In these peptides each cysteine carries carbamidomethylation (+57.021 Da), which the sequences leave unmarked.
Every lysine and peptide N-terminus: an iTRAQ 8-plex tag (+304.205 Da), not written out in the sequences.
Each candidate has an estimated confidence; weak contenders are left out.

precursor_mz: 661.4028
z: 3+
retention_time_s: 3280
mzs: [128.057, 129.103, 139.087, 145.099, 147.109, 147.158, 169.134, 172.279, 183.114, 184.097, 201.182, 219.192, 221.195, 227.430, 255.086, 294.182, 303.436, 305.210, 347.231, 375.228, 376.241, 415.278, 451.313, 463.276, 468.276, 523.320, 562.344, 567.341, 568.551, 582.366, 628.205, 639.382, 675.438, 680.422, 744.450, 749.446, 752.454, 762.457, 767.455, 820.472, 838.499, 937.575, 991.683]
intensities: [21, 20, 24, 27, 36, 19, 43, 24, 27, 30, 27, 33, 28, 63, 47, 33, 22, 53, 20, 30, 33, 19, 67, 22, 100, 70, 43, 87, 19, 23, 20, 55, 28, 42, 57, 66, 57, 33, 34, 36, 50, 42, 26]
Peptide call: YVISAVPPVLGMK (very strong, 99%)
Error: -1.5 ppm; Matched intensity: 49%; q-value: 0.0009; Taxon: Capra hircus; Residues the ladder does not order: P7-V9
Matched peaks: int. VPP = 294.18 | intact tag = 305.21 | y1 = 451.31 | b1 = 468.28 | y7++ = 523.32 | b2 = 567.34 | y2 = 582.37 | y3 = 639.38 | b3 = 680.42 | b4-H2O = 749.45 | y4 = 752.45 | b4 = 767.46 | b5-H2O = 820.47 | b5 = 838.50 | b6 = 937.58

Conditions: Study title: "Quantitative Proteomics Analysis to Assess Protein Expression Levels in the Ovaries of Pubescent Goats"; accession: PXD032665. In terms of species, the sample is from Capra hircus. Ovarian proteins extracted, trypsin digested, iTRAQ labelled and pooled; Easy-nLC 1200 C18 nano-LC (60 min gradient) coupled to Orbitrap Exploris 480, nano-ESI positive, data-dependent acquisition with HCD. Sample conditions: strain: Anhui white goat; material: ovary; itraq mix: prepubertal and pubertal ovaries. Digested with trypsin.